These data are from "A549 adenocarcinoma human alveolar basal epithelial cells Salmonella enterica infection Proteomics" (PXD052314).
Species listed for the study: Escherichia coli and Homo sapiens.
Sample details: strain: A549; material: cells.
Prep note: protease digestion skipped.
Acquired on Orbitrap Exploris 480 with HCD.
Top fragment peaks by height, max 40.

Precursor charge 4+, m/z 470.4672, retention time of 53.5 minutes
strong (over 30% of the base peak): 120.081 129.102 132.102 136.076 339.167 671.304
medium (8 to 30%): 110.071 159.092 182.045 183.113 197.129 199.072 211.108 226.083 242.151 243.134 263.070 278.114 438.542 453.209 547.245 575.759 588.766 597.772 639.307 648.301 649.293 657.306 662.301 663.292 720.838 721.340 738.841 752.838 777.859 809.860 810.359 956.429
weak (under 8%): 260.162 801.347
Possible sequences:
- DM(+15.99)EKIWHHTFYNEL, 99%
Modified residues: oxidation on M2
Monoisotopic mass: 1877.8407 Da
Error: -0.5 ppm
Cleavages seen: 8 of 13
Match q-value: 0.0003
Precursor neutral mass: 1877.840 Da
Order not fixed by the main ion series: D1-M2, E3-H7
Peak labels: 110.071 -> H immonium, 120.081 -> F immonium, 132.102 -> y1+, 136.076 -> Y immonium, 159.092 -> W immonium, 199.072 -> b2-CH4SO+, 243.134 -> y2-H2O+, 263.070 -> b2+, 278.114 -> internal-YN, 453.209 -> y7-H2O++, 547.245 -> b8++, 588.766 -> b9-H2O++, 597.772 -> b9++, 662.301 -> b10-H2O++, 671.304 -> b10++, 752.838 -> b11++, 809.860 -> b12++, 810.359 -> b12++ iso1, 956.429 -> b7+